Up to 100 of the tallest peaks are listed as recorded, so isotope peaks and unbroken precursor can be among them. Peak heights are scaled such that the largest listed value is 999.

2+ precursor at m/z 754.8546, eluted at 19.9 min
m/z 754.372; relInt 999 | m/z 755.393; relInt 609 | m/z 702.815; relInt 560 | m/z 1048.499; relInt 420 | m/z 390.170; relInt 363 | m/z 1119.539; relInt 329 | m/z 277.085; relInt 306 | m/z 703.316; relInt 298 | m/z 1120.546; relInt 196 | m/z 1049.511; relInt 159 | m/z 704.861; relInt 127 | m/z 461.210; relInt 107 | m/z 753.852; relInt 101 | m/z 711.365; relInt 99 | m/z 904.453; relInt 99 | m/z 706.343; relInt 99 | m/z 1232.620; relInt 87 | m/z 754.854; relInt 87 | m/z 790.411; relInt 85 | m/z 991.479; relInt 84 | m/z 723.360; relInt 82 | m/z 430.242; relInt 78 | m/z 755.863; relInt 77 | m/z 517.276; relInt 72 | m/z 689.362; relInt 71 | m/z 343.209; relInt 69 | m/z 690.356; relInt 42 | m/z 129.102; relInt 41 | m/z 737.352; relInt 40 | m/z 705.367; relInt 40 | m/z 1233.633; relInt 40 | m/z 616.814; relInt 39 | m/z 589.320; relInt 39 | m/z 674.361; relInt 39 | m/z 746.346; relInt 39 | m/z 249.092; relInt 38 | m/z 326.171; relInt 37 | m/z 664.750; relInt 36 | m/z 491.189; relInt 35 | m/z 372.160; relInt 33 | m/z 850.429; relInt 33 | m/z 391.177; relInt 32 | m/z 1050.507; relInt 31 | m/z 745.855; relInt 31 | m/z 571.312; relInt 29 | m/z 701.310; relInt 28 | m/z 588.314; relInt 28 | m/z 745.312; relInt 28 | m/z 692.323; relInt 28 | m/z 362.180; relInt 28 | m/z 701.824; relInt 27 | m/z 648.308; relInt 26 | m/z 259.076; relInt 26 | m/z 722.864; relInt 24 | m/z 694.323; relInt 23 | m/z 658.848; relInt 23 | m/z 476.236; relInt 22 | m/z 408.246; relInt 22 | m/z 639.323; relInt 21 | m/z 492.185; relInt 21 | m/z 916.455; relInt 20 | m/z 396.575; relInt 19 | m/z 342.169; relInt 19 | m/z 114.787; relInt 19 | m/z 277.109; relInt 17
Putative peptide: M[+15.9949]ELAGSNTTASSPAR
Match confidence: 0.99
PTMs: oxidation on M1
Chemical formula: C59H101N19O25S
Theoretical neutral mass: 1507.6937 Da
Mass error: +0.6 ppm
Bond coverage: 11 of 14
Observed mass: 1507.695 Da
Fragment ions: 249.092 a2, 259.076 b2-H2O, 277.085 b2, 326.171 b3-CH4SO, 343.209 y3, 362.180 a3, 372.160 b3-H2O, 390.170 b3, 391.177 b3 iso1, 430.242 y4, 461.210 b4, 517.276 y5, 588.314 y6, 616.814 y13 2+, 689.362 y7, 745.855 precursor-H2O 2+, 746.346 precursor-NH3 2+, 754.854 precursor 2+, 790.411 y8, 904.453 y9, 991.479 y10, 1048.499 y11, 1049.511 y11 iso1, 1050.507 y11 iso2, 1119.539 y12, 1120.546 y12 iso1, 1232.620 y13, 1233.633 y13 iso1

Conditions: Derived from Homo sapiens. The digestion used trypsin. Acquired with HCD fragmentation.